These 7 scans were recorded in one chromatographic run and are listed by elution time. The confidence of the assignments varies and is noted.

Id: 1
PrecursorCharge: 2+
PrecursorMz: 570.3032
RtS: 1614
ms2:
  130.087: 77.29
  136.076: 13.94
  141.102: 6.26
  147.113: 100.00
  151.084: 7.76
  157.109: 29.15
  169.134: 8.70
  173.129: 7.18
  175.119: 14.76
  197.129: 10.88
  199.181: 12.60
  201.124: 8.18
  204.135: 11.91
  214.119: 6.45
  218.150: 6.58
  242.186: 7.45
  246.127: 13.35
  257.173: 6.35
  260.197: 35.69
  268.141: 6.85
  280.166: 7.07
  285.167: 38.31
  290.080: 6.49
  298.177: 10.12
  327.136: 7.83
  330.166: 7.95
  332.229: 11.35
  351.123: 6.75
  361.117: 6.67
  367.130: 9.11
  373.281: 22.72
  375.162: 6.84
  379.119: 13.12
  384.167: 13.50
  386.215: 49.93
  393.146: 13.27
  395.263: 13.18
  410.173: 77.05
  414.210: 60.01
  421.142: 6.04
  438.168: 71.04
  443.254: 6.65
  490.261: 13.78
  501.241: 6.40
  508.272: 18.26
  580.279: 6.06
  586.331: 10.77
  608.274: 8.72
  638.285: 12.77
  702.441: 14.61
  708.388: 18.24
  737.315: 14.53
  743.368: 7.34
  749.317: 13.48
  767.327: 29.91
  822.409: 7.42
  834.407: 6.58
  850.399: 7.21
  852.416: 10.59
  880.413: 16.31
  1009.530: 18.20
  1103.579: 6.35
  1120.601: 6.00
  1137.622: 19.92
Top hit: RQESLELIK with an aluminium ion in place of three protons (+23.958 Da); the site is not settled [highly likely, 90%]
Marked peaks: y1 at 147.113, y2 at 260.197, y3 at 373.281, b2 at 285.167, b3 at 414.210, b4 at 501.241, b6 at 767.327, b6++ at 384.167, b7 at 880.413, y1-NH3 at 130.087, y2-H2O at 242.186, y4-H2O at 508.272, y6-H2O at 708.388, b2-NH3 at 268.141, b6-H2O at 749.317, b6-H2O++ at 375.162, a2 at 257.173, a3 at 386.215, a7 at 852.416, internal-SL-CO at 173.129, internal-SL at 201.124, internal-ESL at 330.166

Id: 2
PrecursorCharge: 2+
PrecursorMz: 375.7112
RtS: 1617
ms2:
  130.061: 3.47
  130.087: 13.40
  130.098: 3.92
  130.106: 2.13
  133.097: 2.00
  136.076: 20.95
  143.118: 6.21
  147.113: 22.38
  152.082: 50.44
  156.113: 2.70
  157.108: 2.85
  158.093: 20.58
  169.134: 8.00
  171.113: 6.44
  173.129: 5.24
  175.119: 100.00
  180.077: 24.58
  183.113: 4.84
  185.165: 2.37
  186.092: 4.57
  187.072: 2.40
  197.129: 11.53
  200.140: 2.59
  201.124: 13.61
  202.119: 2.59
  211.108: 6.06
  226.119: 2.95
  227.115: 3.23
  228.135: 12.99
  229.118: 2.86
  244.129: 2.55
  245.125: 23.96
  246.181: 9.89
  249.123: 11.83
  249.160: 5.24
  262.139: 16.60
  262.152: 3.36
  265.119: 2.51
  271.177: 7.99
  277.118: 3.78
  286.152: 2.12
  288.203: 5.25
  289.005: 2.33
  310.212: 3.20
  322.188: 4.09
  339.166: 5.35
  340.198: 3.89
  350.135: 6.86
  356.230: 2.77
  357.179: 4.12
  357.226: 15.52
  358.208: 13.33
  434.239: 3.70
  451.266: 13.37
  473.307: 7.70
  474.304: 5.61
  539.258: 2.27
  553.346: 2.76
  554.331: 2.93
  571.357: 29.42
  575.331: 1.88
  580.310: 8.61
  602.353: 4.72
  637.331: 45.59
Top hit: LGGAPQ(-nh3)PK [about even, 40%]
Marked peaks: y1 at 147.113, y6 at 580.310, y7 at 637.331, b2 at 171.113, b3 at 228.135, y1-NH3 at 130.087, y4-H2O at 434.239, a2 at 143.118, a3 at 200.140

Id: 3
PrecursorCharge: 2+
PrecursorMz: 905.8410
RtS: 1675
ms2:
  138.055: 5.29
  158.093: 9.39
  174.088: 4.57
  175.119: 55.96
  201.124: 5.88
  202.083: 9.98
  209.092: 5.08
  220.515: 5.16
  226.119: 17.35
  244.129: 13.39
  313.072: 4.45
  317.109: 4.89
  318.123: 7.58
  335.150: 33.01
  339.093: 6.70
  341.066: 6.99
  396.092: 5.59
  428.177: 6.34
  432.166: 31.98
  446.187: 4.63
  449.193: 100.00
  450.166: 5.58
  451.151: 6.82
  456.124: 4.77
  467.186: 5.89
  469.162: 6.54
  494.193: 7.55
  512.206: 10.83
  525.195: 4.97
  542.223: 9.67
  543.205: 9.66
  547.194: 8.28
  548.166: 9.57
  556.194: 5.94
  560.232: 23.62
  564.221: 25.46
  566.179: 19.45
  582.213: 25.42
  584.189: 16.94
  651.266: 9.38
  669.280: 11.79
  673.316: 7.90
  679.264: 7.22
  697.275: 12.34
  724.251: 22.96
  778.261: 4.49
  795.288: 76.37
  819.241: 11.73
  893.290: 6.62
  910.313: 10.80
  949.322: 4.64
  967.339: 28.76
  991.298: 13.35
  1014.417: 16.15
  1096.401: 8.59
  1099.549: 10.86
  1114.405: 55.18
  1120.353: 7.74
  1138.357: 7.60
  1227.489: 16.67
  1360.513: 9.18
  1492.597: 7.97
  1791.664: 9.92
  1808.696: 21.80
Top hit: NSDKDIFGDAC(cam)DNC(cam)R and an aluminium ion in place of three protons (+23.958 Da), position not fixed by the fragments [highly likely, 90%]
Marked peaks: y1 at 175.119, y2 at 335.150, y3 at 449.193, y4 at 564.221, y5 at 724.251, y6 at 795.288, y7 at 910.313, y8 at 967.339, y9 at 1114.405, y10 at 1227.489, b2 at 202.083, b3 at 317.109, b5 at 584.189, b6 at 697.275, y1-NH3 at 158.093, y2-NH3 at 318.123, y3-NH3 at 432.166, y4-NH3 at 547.194, y6-NH3 at 778.261, y7-NH3 at 893.290, y8-H2O at 949.322, y9-H2O at 1096.401, b4-NH3 at 428.177, b5-H2O at 566.179, b6-H2O at 679.264, a2 at 174.088, a5 at 556.194, a6 at 669.280, internal-DK at 244.129

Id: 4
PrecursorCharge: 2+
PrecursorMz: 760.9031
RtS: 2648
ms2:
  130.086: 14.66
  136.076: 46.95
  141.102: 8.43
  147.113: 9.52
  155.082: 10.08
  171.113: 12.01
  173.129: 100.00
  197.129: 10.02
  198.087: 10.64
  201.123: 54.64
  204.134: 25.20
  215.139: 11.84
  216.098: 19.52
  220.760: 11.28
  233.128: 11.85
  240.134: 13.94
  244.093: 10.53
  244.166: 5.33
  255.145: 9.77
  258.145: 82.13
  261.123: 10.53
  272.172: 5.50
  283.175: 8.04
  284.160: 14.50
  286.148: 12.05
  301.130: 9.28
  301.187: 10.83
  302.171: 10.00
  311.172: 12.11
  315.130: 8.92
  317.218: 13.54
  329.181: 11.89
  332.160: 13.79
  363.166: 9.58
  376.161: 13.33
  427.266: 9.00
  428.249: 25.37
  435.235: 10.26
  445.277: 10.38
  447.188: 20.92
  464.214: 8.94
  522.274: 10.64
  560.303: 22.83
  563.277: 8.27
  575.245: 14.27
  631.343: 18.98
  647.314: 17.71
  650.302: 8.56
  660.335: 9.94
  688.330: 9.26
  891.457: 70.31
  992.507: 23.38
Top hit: unknown

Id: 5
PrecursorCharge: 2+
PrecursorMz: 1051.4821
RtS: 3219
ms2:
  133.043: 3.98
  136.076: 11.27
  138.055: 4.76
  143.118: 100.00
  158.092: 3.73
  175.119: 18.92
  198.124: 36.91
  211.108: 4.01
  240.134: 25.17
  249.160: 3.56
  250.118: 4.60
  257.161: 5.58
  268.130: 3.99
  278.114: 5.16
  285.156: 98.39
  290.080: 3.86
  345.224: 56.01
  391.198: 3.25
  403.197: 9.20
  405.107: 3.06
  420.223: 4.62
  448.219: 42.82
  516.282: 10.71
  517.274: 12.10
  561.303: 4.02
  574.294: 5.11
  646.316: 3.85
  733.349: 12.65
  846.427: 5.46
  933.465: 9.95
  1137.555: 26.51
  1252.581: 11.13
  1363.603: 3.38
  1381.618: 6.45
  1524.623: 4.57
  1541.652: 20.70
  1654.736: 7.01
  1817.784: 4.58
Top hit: (cam)-LNYIC(cam)EDGFSLSEGDGIR [more likely than not, 70%]
Marked peaks: y1 at 175.119, y3 at 345.224, y5 at 517.274, y6 at 646.316, y7 at 733.349, y8 at 846.427, y9 at 933.465, y11 at 1137.555, y12 at 1252.581, y13 at 1381.618, y14 at 1541.652, y15 at 1654.736, b2 at 285.156, b3 at 448.219, b4 at 561.303, y1-NH3 at 158.092, y13-H2O at 1363.603, y14-NH3 at 1524.623, b2-NH3 at 268.130, a1 at 143.118, a2 at 257.161, a3 at 420.223, internal-NY-CO at 250.118, internal-NY at 278.114, internal-C(cam)E at 290.080, internal-NYI at 391.198, internal-C(cam)ED at 405.107, imm C(cam) at 133.043, imm Y at 136.076

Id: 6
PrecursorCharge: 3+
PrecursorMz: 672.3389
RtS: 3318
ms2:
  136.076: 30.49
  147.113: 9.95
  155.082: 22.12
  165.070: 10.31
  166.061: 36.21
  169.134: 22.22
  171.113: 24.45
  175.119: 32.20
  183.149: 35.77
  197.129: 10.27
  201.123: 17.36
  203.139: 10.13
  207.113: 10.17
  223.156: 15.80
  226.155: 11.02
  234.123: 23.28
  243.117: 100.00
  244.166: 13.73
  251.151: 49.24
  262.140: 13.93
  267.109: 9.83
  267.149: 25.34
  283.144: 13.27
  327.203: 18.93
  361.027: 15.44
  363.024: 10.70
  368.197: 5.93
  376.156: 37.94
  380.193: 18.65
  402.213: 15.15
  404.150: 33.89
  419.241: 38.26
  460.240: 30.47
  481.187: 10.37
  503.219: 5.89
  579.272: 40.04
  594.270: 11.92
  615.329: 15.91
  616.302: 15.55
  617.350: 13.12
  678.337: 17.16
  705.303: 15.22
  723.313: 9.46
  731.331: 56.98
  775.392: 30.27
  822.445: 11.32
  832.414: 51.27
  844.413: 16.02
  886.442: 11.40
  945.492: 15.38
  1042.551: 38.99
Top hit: IHEVLDLEPLGPVC(cam)PFR, carrying an aluminium ion in place of three protons (+23.958 Da) at an undetermined site [highly likely, 90%]
Marked peaks: y1 at 175.119, y3 at 419.241, y4 at 579.272, y5 at 678.337, y6 at 775.392, y7 at 832.414, y8 at 945.492, y9 at 1042.551, b2 at 251.151, b3 at 404.150, b4 at 503.219, b5 at 616.302, b6 at 731.331, b7 at 844.413, y3-NH3 at 402.213, a2 at 223.156, a3 at 376.156, internal-GP at 155.082, internal-PV-CO at 169.134, internal-LG at 171.113, internal-PV at 197.129, internal-E(al)VLD at 481.187

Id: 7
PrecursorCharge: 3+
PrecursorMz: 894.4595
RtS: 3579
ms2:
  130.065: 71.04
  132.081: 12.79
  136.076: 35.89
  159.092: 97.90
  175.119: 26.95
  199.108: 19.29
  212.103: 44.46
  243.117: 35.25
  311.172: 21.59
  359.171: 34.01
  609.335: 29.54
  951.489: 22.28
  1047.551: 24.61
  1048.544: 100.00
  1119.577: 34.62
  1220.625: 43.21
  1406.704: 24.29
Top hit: FTQVTPTSLTAQWTAPN(deam)VQLTGYR [about even, 55%]; FTQVTPTSLTAQWTAPNVQ(deam)LTGYR [less likely, 30%]
The doubt is over which residue is modified.
Marked peaks, taking the likeliest candidate: y1 at 175.119, y5 at 609.335, y8 at 951.489, y9 at 1048.544, y10 at 1119.577, y11 at 1220.625, y12 at 1406.704, b3-H2O at 359.171, internal-TP at 199.108, imm Y at 136.076, imm W at 159.092

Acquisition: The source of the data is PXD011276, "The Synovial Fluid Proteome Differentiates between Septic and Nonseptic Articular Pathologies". Organism(s): Equus caballus. Conditions of this sample: material: synovial fluid; health: healthy; collection: post mortem, abattoir; extract: ProteoMiner low-abundance protein enrichment, on-bead tryptic digest. The peptides result from digestion with trypsin. Recorded on Q Exactive.